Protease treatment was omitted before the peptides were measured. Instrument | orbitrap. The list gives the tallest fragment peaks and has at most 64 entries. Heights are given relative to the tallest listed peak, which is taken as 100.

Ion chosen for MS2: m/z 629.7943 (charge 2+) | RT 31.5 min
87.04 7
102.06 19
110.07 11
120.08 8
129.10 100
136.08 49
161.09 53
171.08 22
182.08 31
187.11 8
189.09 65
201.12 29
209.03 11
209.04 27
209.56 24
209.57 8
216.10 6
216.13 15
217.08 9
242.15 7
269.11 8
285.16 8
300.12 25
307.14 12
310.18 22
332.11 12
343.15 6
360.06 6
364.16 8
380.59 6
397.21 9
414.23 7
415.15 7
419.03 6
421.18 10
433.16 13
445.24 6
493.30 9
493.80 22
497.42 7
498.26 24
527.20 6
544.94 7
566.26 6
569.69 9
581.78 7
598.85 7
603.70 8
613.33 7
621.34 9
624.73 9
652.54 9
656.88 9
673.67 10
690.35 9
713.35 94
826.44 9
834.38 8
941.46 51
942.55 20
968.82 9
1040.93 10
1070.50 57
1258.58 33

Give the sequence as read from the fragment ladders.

The precursor ion at m/z 629.7943 carries charge 2+, so its neutral mass is 1257.574 Da.

From a start of water plus a proton (19.018), the y ions read from the C-terminal end:
y1 182.08: +163.06 = Y
y2 310.18: +128.10 = K
y3 397.21: +87.03 = S
y4 498.26: +101.05 = T
y6 713.35: +215.09 = a gap, perhaps N + T, or Q + S
y7 826.44: +113.09 = L/I
y8 941.46: +115.02 = D
y9 1070.50: +129.04 = E
Delta (MH+ - last y): 188.08 = a gap, perhaps G + M, or S + T

b series, read from the N-terminus, starting from a proton (1.007):
b2 189.09: +188.08 = a gap, perhaps S + T
b4 433.16: +244.07 = a gap, perhaps D + E, or M(+15.99) + P

That gives (188.08 Da)EDL(215.09 Da)TSKY; these steps do not settle the rest. Leu and Ile weigh the same, so both are written L.

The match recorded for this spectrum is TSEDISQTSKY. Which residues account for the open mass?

TS accounts for the 188.08 gap (calc. 188.080).
SQ accounts for the 215.09 gap (calc. 215.091).
The whole peptide comes to 1257.572 Da, against 1257.574 measured.

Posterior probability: 0.99
Peak identities:
102.06 → imm E
136.08 → imm Y
161.09 → a2
171.08 → b2-H2O
182.08 → y1
189.09 → b2
201.12 → int(IS)
216.10 → int(SQ)
216.13 → int(SK)
217.08 → int(SE)
300.12 → b3-H2O
310.18 → y2
332.11 → int(SED)
397.21 → y3
415.15 → b4-H2O
433.16 → b4
445.24 → int(QTSK)
498.26 → y4
713.35 → y6
826.44 → y7
941.46 → y8
1070.50 → y9
1258.58 → prec